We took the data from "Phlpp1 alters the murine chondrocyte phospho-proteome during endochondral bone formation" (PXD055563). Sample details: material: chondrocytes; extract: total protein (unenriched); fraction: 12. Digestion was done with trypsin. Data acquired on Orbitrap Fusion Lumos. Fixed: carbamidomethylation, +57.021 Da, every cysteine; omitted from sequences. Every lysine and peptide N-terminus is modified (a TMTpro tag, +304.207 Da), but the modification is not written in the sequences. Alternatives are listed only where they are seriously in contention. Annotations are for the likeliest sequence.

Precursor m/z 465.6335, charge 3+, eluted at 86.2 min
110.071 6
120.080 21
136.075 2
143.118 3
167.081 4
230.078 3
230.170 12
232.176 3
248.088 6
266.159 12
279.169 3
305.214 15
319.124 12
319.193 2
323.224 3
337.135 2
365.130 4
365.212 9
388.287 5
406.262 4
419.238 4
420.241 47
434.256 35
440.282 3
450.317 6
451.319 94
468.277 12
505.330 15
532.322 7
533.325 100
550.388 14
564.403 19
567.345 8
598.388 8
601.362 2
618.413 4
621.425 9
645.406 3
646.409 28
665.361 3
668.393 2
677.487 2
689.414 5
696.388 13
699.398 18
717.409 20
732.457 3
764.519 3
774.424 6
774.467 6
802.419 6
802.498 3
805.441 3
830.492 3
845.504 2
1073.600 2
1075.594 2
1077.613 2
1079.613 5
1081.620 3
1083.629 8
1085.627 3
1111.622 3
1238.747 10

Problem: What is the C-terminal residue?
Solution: Residue: lysine (K).

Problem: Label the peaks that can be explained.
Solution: y1 +K at 451.32, y2 +V at 550.39, y3 +A at 621.43, b1 +D at 420.24, b2 +I at 533.33, b3 +L at 646.41, b4 +Q at 774.47, b5 +A at 845.50, y4-NH3 at 732.46, a2 at 505.33, a3 at 618.41, cleaved tag at 305.21

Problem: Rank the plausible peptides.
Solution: DILQAVK
Posterior probability: 0.98
Not ruled out: nothing close

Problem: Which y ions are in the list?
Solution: y1, y2 and y3.

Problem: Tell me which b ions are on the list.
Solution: b1, b2, b3, b4 and b5.

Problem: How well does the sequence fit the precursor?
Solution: We calculate m/z 465.6336, so the error is -0.2 ppm.

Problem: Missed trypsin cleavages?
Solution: Count: 0.